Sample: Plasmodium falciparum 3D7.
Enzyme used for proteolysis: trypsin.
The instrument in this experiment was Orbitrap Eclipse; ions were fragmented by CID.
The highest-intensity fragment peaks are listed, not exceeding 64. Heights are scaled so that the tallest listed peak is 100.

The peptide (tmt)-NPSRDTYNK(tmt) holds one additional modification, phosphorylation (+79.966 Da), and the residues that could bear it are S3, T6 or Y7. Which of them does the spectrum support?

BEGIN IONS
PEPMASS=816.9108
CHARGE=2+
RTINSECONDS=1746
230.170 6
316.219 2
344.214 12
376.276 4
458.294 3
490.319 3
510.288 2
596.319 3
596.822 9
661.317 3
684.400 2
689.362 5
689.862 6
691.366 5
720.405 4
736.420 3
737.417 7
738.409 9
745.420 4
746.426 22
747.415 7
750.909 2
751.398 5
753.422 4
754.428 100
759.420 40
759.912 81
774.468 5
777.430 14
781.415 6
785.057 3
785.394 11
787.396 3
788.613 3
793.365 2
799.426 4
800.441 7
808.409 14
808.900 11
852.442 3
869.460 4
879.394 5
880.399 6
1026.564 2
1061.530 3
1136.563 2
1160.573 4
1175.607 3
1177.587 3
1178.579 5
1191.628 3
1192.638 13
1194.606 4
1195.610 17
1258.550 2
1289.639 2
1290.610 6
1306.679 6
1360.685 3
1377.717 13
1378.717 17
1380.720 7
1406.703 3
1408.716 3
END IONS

The evidence from y4 at 754.428, y5 at 869.460 and b5 at 879.394 fits S3 and not T6. Compatible with y4 at 754.428, y5 at 869.460 and b5 at 879.394: S3. Not compatible: Y7. The peptide is (tmt)-NPS(ph)RDTYNK(tmt), with the modification on S3.

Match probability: 0.98
Labelled peaks: y1 (376.276); y2 (490.319); y4 (754.428); y5 (869.460); b1 (344.214); b5 (879.394); y4-H2O (736.420); y8-H3PO4 (1191.628); y8-H3PO4²⁺ (596.319); b3-H3PO4 (510.288); b5-H3PO4 (781.415); a1 (316.219); intact tag (230.170)